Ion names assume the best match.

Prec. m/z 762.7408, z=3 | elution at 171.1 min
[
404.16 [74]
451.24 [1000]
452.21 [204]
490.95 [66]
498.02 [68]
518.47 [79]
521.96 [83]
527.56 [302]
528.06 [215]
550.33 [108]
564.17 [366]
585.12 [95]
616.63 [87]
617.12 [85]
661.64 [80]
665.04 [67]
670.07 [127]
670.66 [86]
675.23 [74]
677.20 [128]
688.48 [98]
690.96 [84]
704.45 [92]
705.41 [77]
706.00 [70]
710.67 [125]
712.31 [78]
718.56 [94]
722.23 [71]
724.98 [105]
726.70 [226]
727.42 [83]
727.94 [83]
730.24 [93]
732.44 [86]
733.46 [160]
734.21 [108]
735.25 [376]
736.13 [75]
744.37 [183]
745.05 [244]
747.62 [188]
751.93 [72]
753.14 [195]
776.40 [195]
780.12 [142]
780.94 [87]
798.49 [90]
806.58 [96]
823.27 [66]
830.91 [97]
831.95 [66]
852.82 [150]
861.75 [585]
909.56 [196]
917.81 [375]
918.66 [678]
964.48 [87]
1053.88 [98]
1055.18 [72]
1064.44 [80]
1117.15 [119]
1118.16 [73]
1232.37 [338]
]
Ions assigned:
451.24: y1 +K(tmtpro)
564.17: y2 +I
527.56: y6++
585.12: y7++ +D
670.07: y9++ +GL
776.40: y11++ +PD
404.16: b1 +(tmtpro)-V
735.25: b4 +AM(ox)I
1232.37: b9
616.63: b9++
665.04: b10++ +P
780.12: b12++ +DD
861.75: b13++ +Y
918.66: b14++ +I
550.33: b8-H2O++
852.82: b13-H2O++
727.42: y3 or y10++
452.21: y1 isotope
736.13: b4 isotope
ID: (tmtpro)-VAM(ox)IPDGLDPDDYIK(tmtpro) - confident, 99%
Precursor error: -4.6 ppm
Matched intensity: 50%
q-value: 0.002
Order not fixed by the main ion series: A2-I4, P5-D6, G7-L8

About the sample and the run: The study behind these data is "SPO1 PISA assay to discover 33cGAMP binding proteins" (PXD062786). The biological source of the sample is Bacillus phage SPO1. Sample details: material: phage-infected cell lysate; extract: soluble protein after heat treatment (PISA); multiplexed conditions: buffer control, 3′3′-cGAMP 200 µM, 3′3′-cGG 200 µM; heat gradient 48–58 °C. The proteins had been digested by trypsin. Precursors were fragmented using CID; instrument: Orbitrap Eclipse. The fragment scans are low resolution (about ±0.5 m/z).